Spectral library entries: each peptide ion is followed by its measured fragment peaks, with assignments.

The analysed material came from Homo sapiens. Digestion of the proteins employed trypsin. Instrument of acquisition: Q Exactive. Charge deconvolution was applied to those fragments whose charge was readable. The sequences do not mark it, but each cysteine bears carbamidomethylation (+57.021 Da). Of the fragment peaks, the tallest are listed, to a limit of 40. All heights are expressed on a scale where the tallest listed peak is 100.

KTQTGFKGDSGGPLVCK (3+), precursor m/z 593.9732
[110.071, 42]
[115.087, 5]
[120.081, 6] = Imm-F
[129.102, 100] = y1-H2O
[130.086, 13] = y1-NH3
[133.043, 10] = Imm-C(cam)
[136.075, 20]
[147.112, 22] = y1
[155.092, 14]
[230.113, 6]
[249.097, 10]
[266.124, 17]
[289.132, 5] = y2-H2O
[307.142, 39] = y2
[348.187, 7]
[406.210, 8] = y3
[562.285, 17]
[616.343, 6] = y5
[624.333, 6]
[663.344, 6] = b6
[687.849, 5] = b14 2+
[702.360, 7]
[730.391, 7] = y7
[753.374, 11]
[817.416, 13] = y8
[858.446, 18]
[881.475, 11]
[922.445, 15]
[932.445, 5] = y9
[969.475, 5]
[989.469, 17] = y10
[1044.531, 8]
[1088.528, 10]
[1164.562, 9] = b12
[1169.551, 6]
[1346.707, 18]
[1422.698, 11] = y14
[1533.736, 10] = y15-NH3
[1651.808, 14] = y16
[1762.884, 7]
Conf.: 0.99

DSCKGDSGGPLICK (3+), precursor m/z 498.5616
[101.071, 6]
[102.055, 7]
[105.066, 6]
[110.071, 7]
[127.086, 13] = int GP-CO
[129.102, 42] = y1-H2O
[130.049, 13]
[130.086, 17] = y1-NH3
[133.042, 22] = Imm-C(cam)
[136.075, 23]
[147.112, 23] = y1
[155.081, 10] = int GP
[157.060, 6]
[175.071, 26] = a2
[175.118, 10]
[183.148, 18] = int PL-CO
[203.065, 9] = b2
[211.143, 13] = int PL
[212.102, 6] = int GGP
[249.159, 9]
[272.105, 6]
[274.121, 14] = int IC
[289.131, 13] = y2-H2O
[290.113, 7] = y2-NH3
[307.142, 73] = y2
[345.085, 7] = b3-H2O
[420.225, 48] = y3
[502.222, 8]
[533.311, 46] = y4
[630.361, 100] = y5
[662.253, 6]
[663.239, 10] = b6
[687.382, 8] = y6
[718.333, 9]
[744.401, 8] = y7
[781.370, 9]
[831.425, 9]
[864.309, 14] = b9
[896.390, 7]
[1003.480, 7] = y10
Conf.: 0.99